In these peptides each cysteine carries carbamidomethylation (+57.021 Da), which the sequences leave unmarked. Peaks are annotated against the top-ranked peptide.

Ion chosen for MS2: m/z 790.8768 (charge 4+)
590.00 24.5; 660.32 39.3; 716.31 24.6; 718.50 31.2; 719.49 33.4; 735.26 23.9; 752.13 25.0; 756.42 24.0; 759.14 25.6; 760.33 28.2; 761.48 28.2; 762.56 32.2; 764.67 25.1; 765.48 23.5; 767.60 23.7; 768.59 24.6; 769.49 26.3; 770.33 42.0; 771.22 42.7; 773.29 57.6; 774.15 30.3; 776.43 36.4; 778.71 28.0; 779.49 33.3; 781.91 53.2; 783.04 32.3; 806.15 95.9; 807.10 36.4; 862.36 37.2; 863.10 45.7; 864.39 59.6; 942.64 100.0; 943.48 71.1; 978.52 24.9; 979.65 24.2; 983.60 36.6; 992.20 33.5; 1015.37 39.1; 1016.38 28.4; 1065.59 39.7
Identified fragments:
mz,ion
590.00,b(10)++
716.31,y(19)+++
719.49,b(12)++
759.14,y(20)+++
761.48,y(14)-H2O++
770.33,y(14)++
806.15,y(15)++
862.36,y(16)++
864.39,y(23)+++
942.64,y(17)++
992.20,y(18)++
1015.37,b(9)
1016.38,b(9) 13C
Ranked matches:
  NVDKNDEAEYVCIAENKAGEQDASIHLK, probability 0.90
Chemical formula: C132H210N38O50S; Monoisotopic mass: 3159.4779 Da; Matched intensity: 38%; Cleavages seen: 8 of 27; Protein: Neural cell adhesion molecule 1 (Ncam1, P13595); Position in protein: 277-304; Neutral mass: 3159.478 Da; Stretches of unproven order: N1-N5, D6-A8, E15-K28

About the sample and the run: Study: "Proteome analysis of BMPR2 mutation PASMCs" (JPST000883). Taxon: Mus musculus. Recorded for this sample: material: pulmonary artery smooth muscle cells; treatment: hypoxia. Proteins were digested with trypsin. Analysis was carried out on Orbitrap Fusion ETD. Expect fragment mass errors of up to 0.5 m/z.